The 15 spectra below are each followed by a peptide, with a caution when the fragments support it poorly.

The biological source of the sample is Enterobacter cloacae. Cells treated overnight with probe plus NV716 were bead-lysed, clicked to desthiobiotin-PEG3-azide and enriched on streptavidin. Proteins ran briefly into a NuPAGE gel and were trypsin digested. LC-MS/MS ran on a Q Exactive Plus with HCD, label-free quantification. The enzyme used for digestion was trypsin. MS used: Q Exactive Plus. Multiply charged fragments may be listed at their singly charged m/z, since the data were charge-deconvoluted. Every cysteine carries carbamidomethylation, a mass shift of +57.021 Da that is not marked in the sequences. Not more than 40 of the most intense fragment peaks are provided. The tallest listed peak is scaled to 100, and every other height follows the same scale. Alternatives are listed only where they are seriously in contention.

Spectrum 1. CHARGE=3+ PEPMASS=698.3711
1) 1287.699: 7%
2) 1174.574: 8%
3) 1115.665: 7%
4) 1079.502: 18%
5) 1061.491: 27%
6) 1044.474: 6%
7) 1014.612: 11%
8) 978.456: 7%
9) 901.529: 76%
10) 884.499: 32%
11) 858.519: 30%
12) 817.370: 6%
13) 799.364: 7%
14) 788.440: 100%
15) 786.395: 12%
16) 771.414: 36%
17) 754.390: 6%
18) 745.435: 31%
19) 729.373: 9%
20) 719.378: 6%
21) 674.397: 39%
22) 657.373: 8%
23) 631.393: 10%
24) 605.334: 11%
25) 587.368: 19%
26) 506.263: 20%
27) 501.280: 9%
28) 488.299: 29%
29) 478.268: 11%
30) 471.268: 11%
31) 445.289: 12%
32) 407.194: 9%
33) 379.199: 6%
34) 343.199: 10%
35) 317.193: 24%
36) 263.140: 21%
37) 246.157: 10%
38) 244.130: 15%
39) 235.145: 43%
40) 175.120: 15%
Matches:
1) VYSGVVNSGDTILNSVK(carb)AAR - 90%
Mass error: +0.1 ppm
Ions assigned: 175.120 [y1] | 235.145 [a2] | 244.130 [int. SGV] | 246.157 [y2] | 263.140 [b2] | 317.193 [y3] | 343.199 [int. SGVV] | 379.199 [a4] | 407.194 [b4] | 471.268 [y4-NH3] | 478.268 [a5] | 488.299 [y4] | 506.263 [b5] | 587.368 [y5] | 605.334 [b6] | 657.373 [y6-NH3] | 674.397 [y6] | 719.378 [b7] | 771.414 [y7-NH3] | 788.440 [y7] | 884.499 [y8-NH3] | 901.529 [y8] | 978.456 [b10] | 1014.612 [y9] | 1061.491 [b11-H2O] | 1079.502 [b11] | 1115.665 [y10] | 1174.574 [b12-H2O] | 1287.699 [y12]

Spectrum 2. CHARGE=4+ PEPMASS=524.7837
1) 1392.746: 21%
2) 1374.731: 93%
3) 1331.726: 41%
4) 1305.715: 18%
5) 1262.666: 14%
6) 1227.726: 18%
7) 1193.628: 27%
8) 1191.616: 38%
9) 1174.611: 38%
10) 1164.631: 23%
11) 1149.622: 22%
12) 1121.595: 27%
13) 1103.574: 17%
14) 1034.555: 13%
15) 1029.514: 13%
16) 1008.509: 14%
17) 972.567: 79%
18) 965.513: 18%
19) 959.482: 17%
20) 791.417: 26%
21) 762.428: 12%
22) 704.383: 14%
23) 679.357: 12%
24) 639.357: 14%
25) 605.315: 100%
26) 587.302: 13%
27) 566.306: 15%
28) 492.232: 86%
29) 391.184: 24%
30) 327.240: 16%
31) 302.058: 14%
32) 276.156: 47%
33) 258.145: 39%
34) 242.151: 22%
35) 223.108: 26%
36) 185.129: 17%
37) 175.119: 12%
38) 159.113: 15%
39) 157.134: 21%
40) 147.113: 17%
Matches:
1) IAGIYK(carb)HHASAISVLTDEK - 85%
Mass error: -0.2 ppm
Ions assigned: 147.113 [y1] | 157.134 [a2] | 185.129 [b2] | 242.151 [b3] | 258.145 [y2-H2O] | 276.156 [y2] | 391.184 [y3] | 492.232 [y4] | 587.302 [y5-H2O] | 605.315 [y5] | 704.383 [y6] | 791.417 [y7] | 1034.555 [b9] | 1103.574 [b10-H2O] | 1121.595 [b10] | 1174.611 [b11-H2O] | 1305.715 [b12] | 1374.731 [b13-H2O] | 1392.746 [b13]

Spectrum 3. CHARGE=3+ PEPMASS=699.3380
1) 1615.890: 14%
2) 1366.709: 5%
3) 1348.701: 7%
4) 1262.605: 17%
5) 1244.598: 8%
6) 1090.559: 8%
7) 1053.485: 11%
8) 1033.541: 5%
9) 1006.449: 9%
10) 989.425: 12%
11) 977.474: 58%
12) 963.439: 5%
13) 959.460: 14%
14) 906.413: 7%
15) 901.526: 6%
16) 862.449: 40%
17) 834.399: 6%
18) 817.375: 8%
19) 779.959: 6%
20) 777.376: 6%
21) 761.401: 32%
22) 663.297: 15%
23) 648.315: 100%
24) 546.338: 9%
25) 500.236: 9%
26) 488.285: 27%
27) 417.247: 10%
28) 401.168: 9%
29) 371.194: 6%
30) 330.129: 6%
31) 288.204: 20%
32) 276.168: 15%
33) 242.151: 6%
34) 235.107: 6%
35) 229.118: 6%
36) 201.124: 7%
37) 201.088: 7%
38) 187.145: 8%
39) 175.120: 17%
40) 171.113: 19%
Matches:
1) VAAEEYK(carb)GDIDTLCAELR - 90%
Mass error: +1.4 ppm; From protein: SEC-C domain-containing protein (HWQ14_16325, A0A7H8UI14)
Ions assigned: 171.113 [b2] | 175.120 [y1] | 201.088 [int. AE] | 201.124 [int. DI-CO] | 229.118 [int. DI] | 242.151 [b3] | 288.204 [y2] | 330.129 [int. AEE] | 371.194 [b4] | 401.168 [int. AAEE] | 417.247 [y3] | 488.285 [y4] | 500.236 [b5] | 648.315 [y5] | 663.297 [b6] | 761.401 [y6] | 817.375 [b7-NH3] | 834.399 [b7] | 862.449 [y7] | 959.460 [y8-H2O] | 977.474 [y8] | 989.425 [b9-NH3] | 1006.449 [b9] | 1090.559 [y9] | 1244.598 [y11-H2O] | 1262.605 [y11]

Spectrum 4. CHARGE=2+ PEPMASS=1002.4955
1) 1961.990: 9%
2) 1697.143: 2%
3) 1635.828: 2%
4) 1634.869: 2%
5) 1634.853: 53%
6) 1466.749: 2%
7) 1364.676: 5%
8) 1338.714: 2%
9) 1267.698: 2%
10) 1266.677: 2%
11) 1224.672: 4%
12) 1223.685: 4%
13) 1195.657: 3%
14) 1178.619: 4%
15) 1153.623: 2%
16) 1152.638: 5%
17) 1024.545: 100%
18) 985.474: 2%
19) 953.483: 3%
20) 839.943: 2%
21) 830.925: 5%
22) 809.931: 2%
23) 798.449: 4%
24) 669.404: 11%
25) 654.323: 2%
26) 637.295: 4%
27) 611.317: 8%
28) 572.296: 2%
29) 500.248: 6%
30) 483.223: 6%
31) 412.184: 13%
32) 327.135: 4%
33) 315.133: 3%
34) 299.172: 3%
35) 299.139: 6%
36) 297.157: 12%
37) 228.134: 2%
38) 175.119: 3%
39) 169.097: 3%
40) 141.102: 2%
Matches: unassigned

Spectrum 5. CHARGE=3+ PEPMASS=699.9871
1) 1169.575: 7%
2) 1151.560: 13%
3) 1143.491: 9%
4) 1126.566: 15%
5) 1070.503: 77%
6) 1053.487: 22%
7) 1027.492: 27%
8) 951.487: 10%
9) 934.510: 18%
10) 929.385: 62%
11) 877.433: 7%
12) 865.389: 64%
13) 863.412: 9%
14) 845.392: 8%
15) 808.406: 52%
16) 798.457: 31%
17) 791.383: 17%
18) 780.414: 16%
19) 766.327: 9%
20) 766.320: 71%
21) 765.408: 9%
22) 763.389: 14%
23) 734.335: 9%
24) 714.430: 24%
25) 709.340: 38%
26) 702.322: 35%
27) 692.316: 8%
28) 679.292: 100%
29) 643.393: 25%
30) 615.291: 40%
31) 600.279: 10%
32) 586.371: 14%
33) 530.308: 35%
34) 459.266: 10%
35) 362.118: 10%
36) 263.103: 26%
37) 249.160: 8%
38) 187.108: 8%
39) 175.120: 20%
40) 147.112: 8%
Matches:
1) K(carb)THNQGVFDVYSPEM(ox)MR - 85%
Mass error: -0.6 ppm
Ions assigned: 175.120 [y1] | 263.103 [int. FD] | 615.291 [y5-CH4SO] | 679.292 [y5] | 692.316 [b6-NH3] | 702.322 [y6-CH4SO] | 709.340 [b6] | 766.320 [y6] | 780.414 [a7] | 791.383 [b7-NH3] | 808.406 [b7] | 865.389 [y7-CH4SO] | 929.385 [y7] | 1053.487 [b9-NH3] | 1070.503 [b9] | 1143.491 [y9] | 1151.560 [b10-H2O] | 1169.575 [b10]

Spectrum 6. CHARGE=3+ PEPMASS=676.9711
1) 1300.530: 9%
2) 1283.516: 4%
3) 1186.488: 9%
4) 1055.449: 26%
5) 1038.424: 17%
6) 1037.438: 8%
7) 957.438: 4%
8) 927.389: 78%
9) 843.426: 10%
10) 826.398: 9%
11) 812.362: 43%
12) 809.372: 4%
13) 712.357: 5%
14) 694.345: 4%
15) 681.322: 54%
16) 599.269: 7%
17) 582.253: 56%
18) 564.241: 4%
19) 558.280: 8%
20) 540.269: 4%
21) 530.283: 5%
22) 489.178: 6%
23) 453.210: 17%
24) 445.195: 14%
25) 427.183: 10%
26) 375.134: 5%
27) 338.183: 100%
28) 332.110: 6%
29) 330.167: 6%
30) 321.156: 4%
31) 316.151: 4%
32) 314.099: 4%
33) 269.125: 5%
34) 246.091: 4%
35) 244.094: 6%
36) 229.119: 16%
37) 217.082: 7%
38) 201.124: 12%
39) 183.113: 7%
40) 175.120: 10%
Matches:
1) LDSELK(carb)NMQDMVEDYR - 90%
Mass error: -0.7 ppm; From protein: Keratin, type II cytoskeletal 1 (KRT1, P04264)
Ions assigned: 175.120 [y1] | 201.124 [a2] | 217.082 [int. SE] | 229.119 [b2] | 244.094 [int. QD] | 246.091 [int. NM] | 314.099 [int. DSE-H2O] | 316.151 [b3] | 321.156 [y2-NH3] | 330.167 [int. SEL] | 332.110 [int. DSE] | 338.183 [y2] | 375.134 [int. MQD] | 427.183 [b4-H2O] | 445.195 [b4] | 453.210 [y3] | 489.178 [int. NMQD] | 530.283 [a5] | 540.269 [b5-H2O] | 558.280 [b5] | 564.241 [y4-H2O] | 582.253 [y4] | 681.322 [y5] | 712.357 [b6-NH3] | 812.362 [y6] | 826.398 [b7-NH3] | 843.426 [b7] | 927.389 [y7] | 957.438 [b8-NH3] | 1037.438 [y8-H2O] | 1038.424 [y8-NH3] | 1055.449 [y8] | 1186.488 [y9] | 1283.516 [y10-NH3] | 1300.530 [y10]

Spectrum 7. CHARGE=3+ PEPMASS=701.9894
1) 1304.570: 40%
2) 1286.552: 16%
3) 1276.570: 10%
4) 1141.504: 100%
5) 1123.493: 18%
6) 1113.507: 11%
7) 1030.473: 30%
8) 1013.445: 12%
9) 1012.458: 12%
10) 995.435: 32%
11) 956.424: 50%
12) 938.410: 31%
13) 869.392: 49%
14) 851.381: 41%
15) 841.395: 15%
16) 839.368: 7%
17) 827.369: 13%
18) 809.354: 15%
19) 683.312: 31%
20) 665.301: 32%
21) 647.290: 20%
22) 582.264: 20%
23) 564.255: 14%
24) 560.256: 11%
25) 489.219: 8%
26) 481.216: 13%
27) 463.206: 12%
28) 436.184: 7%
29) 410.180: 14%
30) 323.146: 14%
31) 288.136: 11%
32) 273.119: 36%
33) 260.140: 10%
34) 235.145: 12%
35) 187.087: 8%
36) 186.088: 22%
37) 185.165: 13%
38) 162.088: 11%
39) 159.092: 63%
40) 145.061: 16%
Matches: not identified

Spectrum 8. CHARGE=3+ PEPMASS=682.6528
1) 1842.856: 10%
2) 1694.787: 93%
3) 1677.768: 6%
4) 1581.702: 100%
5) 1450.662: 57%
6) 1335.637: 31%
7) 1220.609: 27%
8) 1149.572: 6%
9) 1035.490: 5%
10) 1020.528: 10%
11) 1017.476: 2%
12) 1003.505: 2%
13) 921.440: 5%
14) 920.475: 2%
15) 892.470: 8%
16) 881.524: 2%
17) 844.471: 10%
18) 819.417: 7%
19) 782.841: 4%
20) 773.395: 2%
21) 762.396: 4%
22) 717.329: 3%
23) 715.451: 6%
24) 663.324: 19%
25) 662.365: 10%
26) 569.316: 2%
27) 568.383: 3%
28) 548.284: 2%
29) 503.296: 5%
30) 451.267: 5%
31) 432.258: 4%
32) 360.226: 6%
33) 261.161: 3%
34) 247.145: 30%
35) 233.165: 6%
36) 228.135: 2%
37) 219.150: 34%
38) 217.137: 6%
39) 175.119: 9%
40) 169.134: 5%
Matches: not identified

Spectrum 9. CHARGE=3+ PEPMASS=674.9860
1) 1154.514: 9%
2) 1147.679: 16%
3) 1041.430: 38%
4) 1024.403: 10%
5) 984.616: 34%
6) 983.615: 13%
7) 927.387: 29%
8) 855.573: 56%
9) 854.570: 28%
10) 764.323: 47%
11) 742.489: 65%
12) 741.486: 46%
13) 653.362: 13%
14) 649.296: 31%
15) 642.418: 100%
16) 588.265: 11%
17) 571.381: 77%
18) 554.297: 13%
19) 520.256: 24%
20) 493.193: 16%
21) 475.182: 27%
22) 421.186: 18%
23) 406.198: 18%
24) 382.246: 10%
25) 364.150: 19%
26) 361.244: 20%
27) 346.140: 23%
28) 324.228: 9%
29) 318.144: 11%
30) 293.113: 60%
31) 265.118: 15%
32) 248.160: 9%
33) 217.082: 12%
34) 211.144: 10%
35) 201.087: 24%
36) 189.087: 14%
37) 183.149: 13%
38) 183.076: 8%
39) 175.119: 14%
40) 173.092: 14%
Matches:
1) SEPIK(carb)GDVLNYDEVMDR - 90%
Mass error: -0.1 ppm
Ions assigned: 175.119 [y1] | 189.087 [a2] | 217.082 [b2] | 346.140 [int. VMD] | 382.246 [int. PIK(carb)] | 421.186 [y3] | 475.182 [int. DEVM] | 520.256 [y4] | 554.297 [int. PIK(carb)GD] | 649.296 [y5] | 653.362 [int. PIK(carb)GDV] | 764.323 [y6] | 927.387 [y7] | 1024.403 [y8-NH3] | 1041.430 [y8] | 1154.514 [y9]

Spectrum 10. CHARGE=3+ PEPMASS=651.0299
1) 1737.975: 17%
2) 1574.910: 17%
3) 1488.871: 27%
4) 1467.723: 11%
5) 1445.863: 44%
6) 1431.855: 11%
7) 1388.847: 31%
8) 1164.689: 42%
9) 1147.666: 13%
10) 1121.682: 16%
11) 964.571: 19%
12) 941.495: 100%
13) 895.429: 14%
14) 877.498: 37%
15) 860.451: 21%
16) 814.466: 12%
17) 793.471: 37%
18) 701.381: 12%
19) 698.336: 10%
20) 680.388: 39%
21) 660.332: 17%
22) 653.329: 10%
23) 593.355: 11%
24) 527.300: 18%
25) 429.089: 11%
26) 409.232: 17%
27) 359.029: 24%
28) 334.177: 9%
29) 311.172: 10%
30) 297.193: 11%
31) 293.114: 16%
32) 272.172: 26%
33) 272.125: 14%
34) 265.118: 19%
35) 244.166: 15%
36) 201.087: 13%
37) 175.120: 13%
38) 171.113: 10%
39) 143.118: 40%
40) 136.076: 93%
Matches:
1) GIYEGPGISIK(carb)LSALHPR - 90%
Mass error: -0.4 ppm
Ions assigned: 136.076 [Imm-Y] | 143.118 [a2] | 171.113 [b2] | 175.120 [y1] | 265.118 [int. YE-CO] | 272.172 [y2] | 293.114 [int. YE] | 334.177 [b3] | 409.232 [y3] | 593.355 [y5] | 680.388 [y6] | 793.471 [y7] | 964.571 [y8] | 1147.666 [y10-NH3] | 1164.689 [y10] | 1431.855 [y13] | 1488.871 [y14]

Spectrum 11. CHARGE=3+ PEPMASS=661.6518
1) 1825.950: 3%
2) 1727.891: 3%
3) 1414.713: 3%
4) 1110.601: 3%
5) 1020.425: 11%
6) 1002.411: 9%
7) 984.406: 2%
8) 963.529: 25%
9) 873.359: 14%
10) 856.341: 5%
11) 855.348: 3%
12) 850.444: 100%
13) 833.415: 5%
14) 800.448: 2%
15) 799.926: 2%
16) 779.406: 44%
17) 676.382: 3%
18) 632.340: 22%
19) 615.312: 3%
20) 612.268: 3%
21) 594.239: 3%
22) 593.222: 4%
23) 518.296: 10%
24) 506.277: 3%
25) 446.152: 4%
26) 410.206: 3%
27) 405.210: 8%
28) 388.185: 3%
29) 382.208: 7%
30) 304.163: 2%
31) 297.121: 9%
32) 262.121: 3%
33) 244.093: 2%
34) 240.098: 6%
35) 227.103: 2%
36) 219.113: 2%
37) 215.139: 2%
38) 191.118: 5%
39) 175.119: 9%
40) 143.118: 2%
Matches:
1) EQGLN(deam)SENFIAFNLTER - 65%
2) EQGLNSEN(deam)FIAFNLTER - 30%
Positional isomers that this scan does not fully resolve.
Ions assigned, assuming the first: 175.119 [y1] | 191.118 [int. AF-CO] | 215.139 [int. LT] | 219.113 [int. AF] | 240.098 [b2-H2O] | 244.093 [int. EN] | 262.121 [int. NF] | 297.121 [b3-H2O] | 304.163 [y2] | 388.185 [y3-NH3] | 405.210 [y3] | 410.206 [b4-H2O] | 446.152 [int. N(deam)SEN] | 518.296 [y4] | 612.268 [b6-H2O] | 615.312 [y5-NH3] | 632.340 [y5] | 779.406 [y6] | 833.415 [y7-NH3] | 850.444 [y7] | 855.348 [b8-H2O] | 856.341 [b8-NH3] | 873.359 [b8] | 963.529 [y8] | 1002.411 [b9-H2O] | 1020.425 [b9] | 1110.601 [y9]

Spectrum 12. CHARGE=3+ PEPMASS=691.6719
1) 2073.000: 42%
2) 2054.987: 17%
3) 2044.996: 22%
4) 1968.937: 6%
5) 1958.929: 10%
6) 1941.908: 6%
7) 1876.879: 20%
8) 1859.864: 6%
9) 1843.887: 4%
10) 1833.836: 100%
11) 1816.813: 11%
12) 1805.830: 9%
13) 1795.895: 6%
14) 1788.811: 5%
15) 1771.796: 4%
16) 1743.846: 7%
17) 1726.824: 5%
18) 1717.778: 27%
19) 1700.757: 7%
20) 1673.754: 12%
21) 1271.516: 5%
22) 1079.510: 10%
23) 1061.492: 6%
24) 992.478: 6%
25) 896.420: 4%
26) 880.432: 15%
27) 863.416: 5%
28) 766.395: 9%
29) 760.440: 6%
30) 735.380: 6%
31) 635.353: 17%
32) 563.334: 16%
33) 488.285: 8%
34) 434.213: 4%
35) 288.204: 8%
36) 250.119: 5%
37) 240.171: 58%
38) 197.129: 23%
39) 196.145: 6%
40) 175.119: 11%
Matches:
1) ITDYRDVESLNMFAELR as its M+1 isotope - 65%
2) ITDYRDVESLN(deam)MFAELR - 10%
The 1 Da shift has two readings: isotope or deamidation.
Ions assigned, assuming the first: 175.119 [y1] | 197.129 [b2-H2O] | 288.204 [y2] | 488.285 [y4] | 635.353 [y5] | 766.395 [y6] | 863.416 [b7] | 880.432 [y7] | 992.478 [b8] | 1061.492 [b9-H2O] | 1079.510 [b9] | 1941.908 [y16-NH3] | 1958.929 [y16]

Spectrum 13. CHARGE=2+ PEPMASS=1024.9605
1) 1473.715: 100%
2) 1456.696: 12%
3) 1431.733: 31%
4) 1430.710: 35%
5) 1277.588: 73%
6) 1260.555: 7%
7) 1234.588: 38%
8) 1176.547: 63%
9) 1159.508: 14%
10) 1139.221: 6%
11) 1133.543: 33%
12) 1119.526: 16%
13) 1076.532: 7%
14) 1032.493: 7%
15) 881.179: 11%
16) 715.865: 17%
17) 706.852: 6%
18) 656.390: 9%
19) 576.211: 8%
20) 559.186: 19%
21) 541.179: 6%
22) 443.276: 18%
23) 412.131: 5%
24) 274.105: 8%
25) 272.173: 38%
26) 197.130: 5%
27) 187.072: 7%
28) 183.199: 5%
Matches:
1) GMGESNPVTGSTCDNVK(carb)PR - 40%
Ions assigned: 187.072 [int. GE] | 197.130 [int. PV] | 272.173 [y2] | 274.105 [int. GES] | 443.276 [y3] | 559.186 [b6-NH3] | 576.211 [b6] | 656.390 [y5] | 1032.493 [y8] | 1119.526 [y9] | 1176.547 [y10] | 1277.588 [y11] | 1456.696 [y13-NH3] | 1473.715 [y13]

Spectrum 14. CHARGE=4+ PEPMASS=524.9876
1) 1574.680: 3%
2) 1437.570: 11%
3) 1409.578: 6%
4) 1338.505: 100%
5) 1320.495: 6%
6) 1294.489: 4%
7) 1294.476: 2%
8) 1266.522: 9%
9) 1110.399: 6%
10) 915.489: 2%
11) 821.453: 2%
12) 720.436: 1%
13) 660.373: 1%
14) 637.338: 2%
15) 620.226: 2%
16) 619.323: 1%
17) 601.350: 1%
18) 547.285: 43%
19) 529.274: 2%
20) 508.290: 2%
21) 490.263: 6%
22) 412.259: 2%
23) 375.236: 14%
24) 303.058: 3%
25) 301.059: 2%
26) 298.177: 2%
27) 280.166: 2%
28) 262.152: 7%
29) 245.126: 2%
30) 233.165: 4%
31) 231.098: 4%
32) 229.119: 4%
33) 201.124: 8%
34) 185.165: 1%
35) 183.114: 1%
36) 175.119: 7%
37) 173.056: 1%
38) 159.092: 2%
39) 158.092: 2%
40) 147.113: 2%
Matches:
1) VEVETPEENTGDVIGDLSR plus a calcium ion in place of two protons (+37.947 Da), site not determined - 40%
Ions assigned: 158.092 [y1-NH3] | 173.056 [int. GD] | 175.119 [y1] | 201.124 [a2] | 229.119 [b2] | 231.098 [int. ET] | 245.126 [y2-NH3] | 262.152 [y2] | 375.236 [y3] | 490.263 [y4] | 529.274 [y5-H2O] | 547.285 [y5] | 660.373 [y6] | 1320.495 [b12-H2O] | 1338.505 [b12] | 1409.578 [a13] | 1437.570 [b13]

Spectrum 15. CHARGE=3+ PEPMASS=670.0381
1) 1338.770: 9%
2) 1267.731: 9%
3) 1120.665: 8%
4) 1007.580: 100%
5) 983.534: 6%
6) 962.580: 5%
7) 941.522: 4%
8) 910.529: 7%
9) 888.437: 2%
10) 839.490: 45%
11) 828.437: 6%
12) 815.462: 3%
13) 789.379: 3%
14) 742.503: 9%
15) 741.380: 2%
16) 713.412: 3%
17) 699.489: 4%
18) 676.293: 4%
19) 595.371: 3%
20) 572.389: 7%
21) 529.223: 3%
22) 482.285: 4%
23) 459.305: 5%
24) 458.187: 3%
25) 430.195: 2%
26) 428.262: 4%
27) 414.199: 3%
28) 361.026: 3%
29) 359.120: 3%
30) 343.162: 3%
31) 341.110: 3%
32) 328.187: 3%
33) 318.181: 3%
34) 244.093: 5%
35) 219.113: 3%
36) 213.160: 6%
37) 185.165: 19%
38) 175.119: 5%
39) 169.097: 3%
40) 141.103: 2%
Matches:
1) LVDN(deam)GAVAFIPAPFLHAVR - 90%
Mass error: -0.9 ppm
Ions assigned: 141.103 [int. PA-CO] | 169.097 [int. PA] | 175.119 [y1] | 185.165 [a2] | 213.160 [b2] | 219.113 [int. AF] | 244.093 [int. N(deam)GA] | 318.181 [int. VAF] | 328.187 [b3] | 343.162 [int. N(deam)GAV] | 359.120 [int. DN(deam)GA] | 482.285 [y4] | 595.371 [y5] | 741.380 [b8] | 839.490 [y7] | 910.529 [y8] | 1007.580 [y9] | 1120.665 [y10] | 1267.731 [y11] | 1338.770 [y12]